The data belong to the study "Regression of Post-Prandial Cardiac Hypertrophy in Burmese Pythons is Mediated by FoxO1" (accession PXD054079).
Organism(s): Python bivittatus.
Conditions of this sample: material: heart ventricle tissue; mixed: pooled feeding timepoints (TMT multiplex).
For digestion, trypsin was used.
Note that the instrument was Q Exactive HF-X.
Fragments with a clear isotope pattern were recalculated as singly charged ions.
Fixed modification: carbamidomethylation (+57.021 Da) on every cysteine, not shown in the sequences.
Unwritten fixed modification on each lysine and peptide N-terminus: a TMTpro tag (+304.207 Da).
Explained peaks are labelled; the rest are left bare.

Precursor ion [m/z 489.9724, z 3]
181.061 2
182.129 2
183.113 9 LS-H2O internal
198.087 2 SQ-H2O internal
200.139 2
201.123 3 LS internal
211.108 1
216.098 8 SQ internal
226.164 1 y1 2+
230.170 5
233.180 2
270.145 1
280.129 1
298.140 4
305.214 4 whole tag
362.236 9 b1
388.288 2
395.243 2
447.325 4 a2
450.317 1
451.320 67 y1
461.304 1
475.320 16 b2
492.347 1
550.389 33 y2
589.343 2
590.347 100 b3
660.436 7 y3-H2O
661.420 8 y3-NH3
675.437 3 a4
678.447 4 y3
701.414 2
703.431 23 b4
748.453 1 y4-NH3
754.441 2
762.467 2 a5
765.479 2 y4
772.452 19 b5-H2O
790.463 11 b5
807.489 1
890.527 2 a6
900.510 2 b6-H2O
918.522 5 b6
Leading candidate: GIDLSQVK
Match probability: 99%
Mods: only the fixed ones | Monoisotopic mass: 1466.8954 Da | Matched intensity: 91% | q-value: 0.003 | Neutral mass: 1466.895 Da